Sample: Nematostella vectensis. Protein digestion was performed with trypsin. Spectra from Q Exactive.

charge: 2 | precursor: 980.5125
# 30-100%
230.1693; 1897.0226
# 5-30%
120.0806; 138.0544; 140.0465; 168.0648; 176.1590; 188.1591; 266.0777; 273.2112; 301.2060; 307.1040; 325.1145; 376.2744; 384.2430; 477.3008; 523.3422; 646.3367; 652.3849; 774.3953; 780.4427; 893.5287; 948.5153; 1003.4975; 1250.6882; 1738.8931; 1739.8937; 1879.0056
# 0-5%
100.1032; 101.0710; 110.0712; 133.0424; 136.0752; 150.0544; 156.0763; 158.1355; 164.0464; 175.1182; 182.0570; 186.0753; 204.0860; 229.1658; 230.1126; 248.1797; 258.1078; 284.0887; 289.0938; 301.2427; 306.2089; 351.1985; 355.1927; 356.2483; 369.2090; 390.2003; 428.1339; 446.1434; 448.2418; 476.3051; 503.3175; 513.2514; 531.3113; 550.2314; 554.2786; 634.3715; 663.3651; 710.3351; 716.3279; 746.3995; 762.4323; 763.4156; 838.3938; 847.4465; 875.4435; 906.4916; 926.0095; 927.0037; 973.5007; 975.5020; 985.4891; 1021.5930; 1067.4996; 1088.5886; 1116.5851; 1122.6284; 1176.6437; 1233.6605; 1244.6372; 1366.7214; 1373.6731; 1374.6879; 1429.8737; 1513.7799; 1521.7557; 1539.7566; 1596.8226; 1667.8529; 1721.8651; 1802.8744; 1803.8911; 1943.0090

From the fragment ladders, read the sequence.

For precursor m/z 980.5125 and charge 2+: neutral mass 1959.010 Da.

The y ions, taken from the C-terminus, build up from water plus a proton (19.018):
y1 376.2744: +357.2566 = K(+229.16)
y2 523.3422: +147.0678 = F
y3 652.3849: +129.0427 = E
y4 780.4427: +128.0578 = Q
y5 893.5287: +113.0860 = L/I
y6 1021.5930: +128.0643 = Q
y7 1122.6284: +101.0354 = T
y8 1250.6882: +128.0598 = Q
Step from the last y ion to MH+: 709.33 = residues not identified by this step

b ions in order from the N-terminus, measured from a proton (1.007):
b1 301.2060: +300.1987 = A with the terminal +229.16
b2 448.2418: +147.0358 = M(+15.99)
b4 710.3351: +262.0933 = a gap that may be D + F, or M + M (this step gives no order)
b5 838.3938: +128.0587 = Q
b7 1067.4996: +229.1058 = a gap that may be Q + T (this step gives no order)

So far the sequence reads [TMT6plex]-AM[Oxidation]<262.0933>QTQLQEFK[TMT6plex], with masses in place of the unread parts. I and L are not distinguished.

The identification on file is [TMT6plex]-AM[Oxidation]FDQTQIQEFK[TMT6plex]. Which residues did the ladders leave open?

The gap of 262.0933 is FD, calculated 262.095.
The whole peptide comes to 1959.018 Da, against 1959.010 measured.

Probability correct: 99%
Interpreted peaks:
101.0710: imm. Q
120.0806: imm. F
230.1693: tag ion
273.2112: a1
301.2060: b1
376.2744: y1
384.2430: b2-64
448.2418: b2
523.3422: y2
531.3113: b3-64
634.3715: y3-18
646.3367: b4-64
652.3849: y3
710.3351: b4
762.4323: y4-18
763.4156: y4-17
774.3953: b5-64
780.4427: y4
838.3938: b5
875.4435: b6-64
893.5287: y5
948.5153: precursor-64^2+
1003.4975: b7-64
1021.5930: y6
1067.4996: b7
1116.5851: b8-64
1122.6284: y7
1233.6605: y8-17
1244.6372: b9-64
1250.6882: y8